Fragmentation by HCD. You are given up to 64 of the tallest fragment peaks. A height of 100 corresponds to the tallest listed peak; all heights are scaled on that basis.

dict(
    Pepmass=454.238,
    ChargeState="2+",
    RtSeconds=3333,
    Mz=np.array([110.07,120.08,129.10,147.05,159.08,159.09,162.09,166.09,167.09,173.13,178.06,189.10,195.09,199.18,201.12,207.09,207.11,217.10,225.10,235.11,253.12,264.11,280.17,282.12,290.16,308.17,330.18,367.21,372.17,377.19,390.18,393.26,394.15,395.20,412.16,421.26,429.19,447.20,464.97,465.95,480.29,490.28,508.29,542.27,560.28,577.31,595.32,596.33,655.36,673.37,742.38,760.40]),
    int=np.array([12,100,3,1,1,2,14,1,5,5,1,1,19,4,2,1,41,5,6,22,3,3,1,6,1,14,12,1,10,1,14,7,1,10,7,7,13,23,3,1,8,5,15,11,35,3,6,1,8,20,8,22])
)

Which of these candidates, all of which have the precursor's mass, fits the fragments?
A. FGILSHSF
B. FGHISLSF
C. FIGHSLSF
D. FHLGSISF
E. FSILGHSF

The answer is E. Matched b and y ion counts: 6 for A, 6 for B, 6 for C, 6 for D and 10 for E.

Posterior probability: 99%
Ions assigned: Imm-H 110.07 | Imm-F 120.08 | y1 166.09 | internal-GH-CO 167.09 | internal-SI-CO 173.13 | internal-GH 195.09 | internal-SI 201.12 | a2 207.11 | b2-H2O 217.10 | internal-HS 225.10 | b2 235.11 | y2 253.12 | internal-GHS-H2O 264.11 | internal-GHS 282.12 | internal-LGH 308.17 | b3-H2O 330.18 | y3-H2O 372.17 | y3 390.18 | internal-LGHS 395.20 | internal-ILGH 421.26 | y4-H2O 429.19 | y4 447.20 | y5-H2O 542.27 | y5 560.28 | b6 655.36 | y6 673.37 | b7 742.38 | y7 760.40